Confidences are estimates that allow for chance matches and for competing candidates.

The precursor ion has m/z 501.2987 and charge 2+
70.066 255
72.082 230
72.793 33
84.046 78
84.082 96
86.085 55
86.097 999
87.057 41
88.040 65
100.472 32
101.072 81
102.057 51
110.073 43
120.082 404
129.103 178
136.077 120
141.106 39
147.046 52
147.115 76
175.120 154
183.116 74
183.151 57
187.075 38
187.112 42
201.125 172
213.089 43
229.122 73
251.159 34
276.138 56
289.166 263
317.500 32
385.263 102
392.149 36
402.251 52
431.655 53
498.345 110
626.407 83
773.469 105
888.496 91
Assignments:
175.120 → y1
385.263 → y3
498.345 → y4
626.407 → y5
773.469 → y6
888.496 → y7
229.122 → b2
201.125 → a2
276.138 → internal FQ
70.066 → P immonium
84.046 → Q-NH3 immonium
86.097 → L/I immonium
88.040 → D immonium
101.072 → Q immonium
120.082 → F immonium
ID: LDFQLPIR
Confidence in the match: 0.80
Runners-up: LDFQLPLR, probability 0.15
I/L variants: identical fragment masses.
Precursor neutral mass: 1000.583 Da

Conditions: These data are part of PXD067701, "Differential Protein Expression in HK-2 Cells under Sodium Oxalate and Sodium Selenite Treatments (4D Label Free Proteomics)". The sample was sourced from Homo sapiens. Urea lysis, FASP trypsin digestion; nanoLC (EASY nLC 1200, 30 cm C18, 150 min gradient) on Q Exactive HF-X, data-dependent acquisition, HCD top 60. Experimental condition: strain: HK-2; material: cells. Protein digestion was performed with trypsin. The spectra were recorded with HCD fragmentation.